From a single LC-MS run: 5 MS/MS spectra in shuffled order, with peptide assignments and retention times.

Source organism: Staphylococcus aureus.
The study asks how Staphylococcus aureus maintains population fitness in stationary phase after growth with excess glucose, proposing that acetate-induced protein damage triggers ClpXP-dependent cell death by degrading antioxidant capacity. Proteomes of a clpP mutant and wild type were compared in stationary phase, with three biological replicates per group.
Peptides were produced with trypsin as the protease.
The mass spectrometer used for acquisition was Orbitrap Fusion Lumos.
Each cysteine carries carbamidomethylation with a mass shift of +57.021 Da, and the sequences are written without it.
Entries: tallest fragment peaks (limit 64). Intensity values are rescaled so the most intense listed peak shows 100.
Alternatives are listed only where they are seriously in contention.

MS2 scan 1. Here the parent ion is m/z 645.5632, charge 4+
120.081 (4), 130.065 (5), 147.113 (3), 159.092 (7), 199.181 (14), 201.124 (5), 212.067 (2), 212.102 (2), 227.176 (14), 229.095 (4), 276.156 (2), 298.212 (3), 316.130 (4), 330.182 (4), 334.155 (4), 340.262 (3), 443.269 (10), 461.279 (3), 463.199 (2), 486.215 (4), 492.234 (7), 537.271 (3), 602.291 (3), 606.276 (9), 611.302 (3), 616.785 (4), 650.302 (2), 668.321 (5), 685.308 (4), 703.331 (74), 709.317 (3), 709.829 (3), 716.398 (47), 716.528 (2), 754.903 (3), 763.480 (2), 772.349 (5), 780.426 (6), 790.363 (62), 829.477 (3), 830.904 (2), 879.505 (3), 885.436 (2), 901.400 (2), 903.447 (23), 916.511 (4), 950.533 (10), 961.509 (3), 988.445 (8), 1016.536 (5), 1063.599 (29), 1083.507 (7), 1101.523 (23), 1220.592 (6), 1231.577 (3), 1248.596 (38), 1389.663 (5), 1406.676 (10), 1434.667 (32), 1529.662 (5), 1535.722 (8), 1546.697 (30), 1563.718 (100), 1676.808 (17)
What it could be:
1. NNGGGHLNHSLFWELLSPNSEEK, 99%
Peak labels:
- 120.081: imm F
- 147.113: y1
- 159.092: imm W
- 199.181: LL-CO internal
- 201.124: SL internal
- 212.067: b2-NH3
- 212.102: PN internal
- 227.176: LL internal
- 229.095: b2
- 276.156: y2
- 316.130: WE internal
- 334.155: FW internal
- 463.199: FWE internal
- 486.215: b10-NH3^2
- 492.234: y4
- 606.276: y5
- 650.302: b7
- 703.331: y6
- 709.317: b13-NH3^2
- 772.349: y7-H2O
- 790.363: y7
- 885.436: y8-H2O
- 901.400: b9
- 903.447: y8
- 988.445: b10
- 1016.536: y9
- 1083.507: b11-H2O
- 1101.523: b11
- 1220.592: a12
- 1231.577: b12-NH3
- 1248.596: b12
- 1406.676: a13
- 1434.667: b13
- 1535.722: a14
- 1546.697: b14-NH3
- 1563.718: b14
- 1676.808: b15
Retention time: 78.4 min

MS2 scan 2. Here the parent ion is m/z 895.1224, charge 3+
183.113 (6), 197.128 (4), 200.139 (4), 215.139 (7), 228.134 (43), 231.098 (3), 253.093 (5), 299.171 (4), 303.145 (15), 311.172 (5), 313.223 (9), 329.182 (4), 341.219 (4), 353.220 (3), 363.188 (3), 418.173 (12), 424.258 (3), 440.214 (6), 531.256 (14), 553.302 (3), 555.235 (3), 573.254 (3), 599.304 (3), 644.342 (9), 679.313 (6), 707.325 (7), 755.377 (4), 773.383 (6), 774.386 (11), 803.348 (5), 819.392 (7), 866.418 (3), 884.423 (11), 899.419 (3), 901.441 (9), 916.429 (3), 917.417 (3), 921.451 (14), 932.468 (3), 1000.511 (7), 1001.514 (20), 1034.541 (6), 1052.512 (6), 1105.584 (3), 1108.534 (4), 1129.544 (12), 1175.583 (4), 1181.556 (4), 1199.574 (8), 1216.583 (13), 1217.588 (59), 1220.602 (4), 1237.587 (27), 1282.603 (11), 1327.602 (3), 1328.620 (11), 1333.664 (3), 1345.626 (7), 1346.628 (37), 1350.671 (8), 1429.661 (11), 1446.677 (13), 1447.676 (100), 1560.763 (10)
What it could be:
1. LGQIMEGHLEEIIDALTLSEQTDK, 99%
Peak labels:
- 299.171: b3
- 363.188: y3
- 707.325: y6
- 866.418: b8
- 921.451: y8
- 932.468: b17^2
- 1034.541: y9
- 1105.584: y10
- 1108.534: b10
- 1220.602: y11
- 1237.587: b11
- 1350.671: b12
- 1560.763: b14-H2O
Retention time: 127.6 min

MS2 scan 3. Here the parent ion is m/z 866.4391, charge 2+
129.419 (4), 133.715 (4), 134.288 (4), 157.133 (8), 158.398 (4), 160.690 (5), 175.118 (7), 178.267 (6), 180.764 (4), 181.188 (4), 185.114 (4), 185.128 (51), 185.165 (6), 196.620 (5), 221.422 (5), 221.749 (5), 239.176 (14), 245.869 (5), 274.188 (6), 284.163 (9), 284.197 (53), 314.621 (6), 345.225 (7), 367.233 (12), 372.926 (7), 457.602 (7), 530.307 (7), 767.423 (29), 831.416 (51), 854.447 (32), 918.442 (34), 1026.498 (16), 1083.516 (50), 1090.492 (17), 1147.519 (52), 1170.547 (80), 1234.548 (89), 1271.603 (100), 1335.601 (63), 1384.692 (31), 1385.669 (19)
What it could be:
1. IAVLTSGGDSPGM[+15.9949]NAAVR, 98%
Peak labels:
- 157.133: a2
- 175.118: y1
- 185.128: b2
- 274.188: y2
- 284.197: b3
- 345.225: y3
- 530.307: y5
- 831.416: y8
- 854.447: y9-CH4SO
- 918.442: y9
- 1026.498: y11-CH4SO
- 1083.516: y12-CH4SO
- 1090.492: y11
- 1147.519: y12
- 1170.547: y13-CH4SO
- 1234.548: y13
- 1271.603: y14-CH4SO
- 1335.601: y14
- 1384.692: y15-CH4SO
Retention time: 32.7 min

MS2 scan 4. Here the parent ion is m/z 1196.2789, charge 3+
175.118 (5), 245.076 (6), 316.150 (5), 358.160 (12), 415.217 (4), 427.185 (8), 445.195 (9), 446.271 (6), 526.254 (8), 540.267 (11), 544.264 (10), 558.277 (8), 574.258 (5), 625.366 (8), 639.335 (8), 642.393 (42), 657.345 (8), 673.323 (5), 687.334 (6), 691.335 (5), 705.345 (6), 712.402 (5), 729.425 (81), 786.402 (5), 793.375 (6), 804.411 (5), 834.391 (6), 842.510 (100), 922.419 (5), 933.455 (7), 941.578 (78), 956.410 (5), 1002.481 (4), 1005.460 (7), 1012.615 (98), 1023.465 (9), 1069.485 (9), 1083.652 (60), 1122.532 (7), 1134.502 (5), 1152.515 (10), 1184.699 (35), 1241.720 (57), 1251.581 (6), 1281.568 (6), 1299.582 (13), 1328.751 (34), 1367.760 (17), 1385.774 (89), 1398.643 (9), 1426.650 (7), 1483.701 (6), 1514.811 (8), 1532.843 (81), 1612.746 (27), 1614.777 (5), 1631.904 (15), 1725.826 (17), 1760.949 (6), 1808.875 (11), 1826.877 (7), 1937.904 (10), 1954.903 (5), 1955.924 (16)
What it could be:
1. VSIDELFESYDKGELTEVFGSGTAAVISPVGTLR, 99%
Peak labels:
- 175.118: y1
- 245.076: DE internal
- 316.150: SID internal
- 358.160: IDE internal
- 415.217: b4
- 445.195: SIDE internal
- 446.271: y4
- 526.254: b5-H2O
- 544.264: b5
- 625.366: y6-NH3
- 639.335: b6-H2O
- 642.393: y6
- 657.345: b6
- 712.402: y7-NH3
- 729.425: y7
- 786.402: b7-H2O
- 804.411: b7
- 842.510: y8
- 933.455: b8
- 941.578: y9
- 1002.481: b9-H2O
- 1012.615: y10
- 1083.652: y11
- 1184.699: y12
- 1241.720: y13
- 1328.751: y14
- 1367.760: y15-H2O
- 1385.774: y15
- 1483.701: b13
- 1532.843: y16
- 1612.746: b14
- 1631.904: y17
- 1725.826: b15
- 1760.949: y18
- 1826.877: b16
- 1937.904: b17-H2O
- 1955.924: b17
Retention time: 129.0 min

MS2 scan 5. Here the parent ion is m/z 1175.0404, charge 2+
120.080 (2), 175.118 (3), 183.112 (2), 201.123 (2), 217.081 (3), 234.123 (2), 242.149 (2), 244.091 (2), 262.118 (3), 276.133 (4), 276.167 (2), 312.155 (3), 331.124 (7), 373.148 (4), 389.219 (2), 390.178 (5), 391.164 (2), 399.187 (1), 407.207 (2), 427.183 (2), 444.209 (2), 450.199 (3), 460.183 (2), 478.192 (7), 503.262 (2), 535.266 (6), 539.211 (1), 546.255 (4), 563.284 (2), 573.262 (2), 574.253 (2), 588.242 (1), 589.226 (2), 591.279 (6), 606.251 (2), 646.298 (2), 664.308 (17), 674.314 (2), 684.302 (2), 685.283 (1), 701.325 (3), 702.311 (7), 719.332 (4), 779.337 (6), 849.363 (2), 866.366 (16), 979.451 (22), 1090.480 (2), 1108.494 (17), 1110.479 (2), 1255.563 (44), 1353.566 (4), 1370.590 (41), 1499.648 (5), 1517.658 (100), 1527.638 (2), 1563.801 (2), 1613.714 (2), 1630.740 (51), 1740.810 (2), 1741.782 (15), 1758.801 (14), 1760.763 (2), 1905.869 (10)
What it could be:
1. ISENFQIFDFELSDEQMTR, 99%
Peak labels:
- 120.080: imm F
- 175.118: y1
- 183.112: b2-H2O
- 201.123: b2
- 217.081: SE internal
- 234.123: NF-CO internal
- 242.149: QI internal
- 244.091: EN internal
- 262.118: NF internal
- 276.133: FQ internal
- 276.167: y2
- 312.155: b3-H2O
- 331.124: SEN internal
- 373.148: ENF-H2O internal
- 389.219: FQI internal
- 390.178: y3-NH3
- 391.164: ENF internal
- 407.207: y3
- 427.183: b4-NH3
- 444.209: b4
- 478.192: SENF internal
- 503.262: NFQI internal
- 535.266: y4
- 539.211: FDFE internal
- 563.284: a5
- 573.262: b5-H2O
- 574.253: b5-NH3
- 591.279: b5
- 646.298: y5-H2O
- 664.308: y5
- 701.325: b6-H2O
- 702.311: b6-NH3
- 719.332: b6
- 779.337: y6
- 866.366: y7
- 979.451: y8
- 1090.480: y9-H2O
- 1108.494: y9
- 1255.563: y10
- 1353.566: y11-NH3
- 1370.590: y11
- 1499.648: y12-H2O
- 1517.658: y12
- 1613.714: y13-NH3
- 1630.740: y13
- 1741.782: y14-NH3
- 1758.801: y14
- 1905.869: y15
Retention time: 121.7 min